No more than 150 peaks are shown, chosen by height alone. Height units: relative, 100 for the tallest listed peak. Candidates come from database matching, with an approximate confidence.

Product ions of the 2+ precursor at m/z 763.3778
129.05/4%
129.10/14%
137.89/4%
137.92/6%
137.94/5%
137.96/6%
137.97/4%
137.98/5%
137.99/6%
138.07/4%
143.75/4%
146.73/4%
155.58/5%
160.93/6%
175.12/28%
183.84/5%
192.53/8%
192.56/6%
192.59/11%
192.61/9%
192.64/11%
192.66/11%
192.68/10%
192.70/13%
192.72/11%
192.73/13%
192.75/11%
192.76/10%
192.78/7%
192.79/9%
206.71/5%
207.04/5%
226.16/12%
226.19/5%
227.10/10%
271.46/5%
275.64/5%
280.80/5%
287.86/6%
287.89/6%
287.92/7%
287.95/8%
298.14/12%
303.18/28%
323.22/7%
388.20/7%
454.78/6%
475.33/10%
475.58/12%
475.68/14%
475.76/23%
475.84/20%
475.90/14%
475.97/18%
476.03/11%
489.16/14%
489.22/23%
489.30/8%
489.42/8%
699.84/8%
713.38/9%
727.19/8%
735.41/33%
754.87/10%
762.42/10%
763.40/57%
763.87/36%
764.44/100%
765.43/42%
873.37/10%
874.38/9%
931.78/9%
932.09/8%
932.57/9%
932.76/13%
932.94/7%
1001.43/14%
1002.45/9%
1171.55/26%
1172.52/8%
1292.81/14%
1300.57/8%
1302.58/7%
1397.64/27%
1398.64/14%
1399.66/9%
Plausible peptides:
- KPEAVQYYEDGAR (prob. 99%)
Modified residues: none
Mass error: +13.2 ppm
Cleavages seen: 7 of 12
Taxon: Homo sapiens
Observed mass: 1524.741 Da
Residues the ladder does not order: A4-V5, Y7-D10, G11-A12
Annotated peaks: y1 175.12 | b2 226.16 | int. PEA 298.14 | y3 303.18 | prec-17^2+ 754.87 | y7 873.37 | y8 1001.43 | y10 1171.55 | y11 1300.57 | y12 1397.64 | y12 13C 1398.64

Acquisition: The specimen is from Homo sapiens. Streptavidin then S-protein bead tandem affinity purification from HEK293T lysates; SDS-PAGE, in-gel trypsin digestion; nanoLC (Reprosil C18, 75-min gradient) on Q Exactive Plus, data-dependent MS/MS. The sample: strain: HEK293T; material: cells; treatment: mitomycin C; dose: 100 ng/ml; time: 24 h; extract: tandem affinity purification (streptavidin and S-protein beads). The protease here was trypsin. The method of fragmentation was HCD.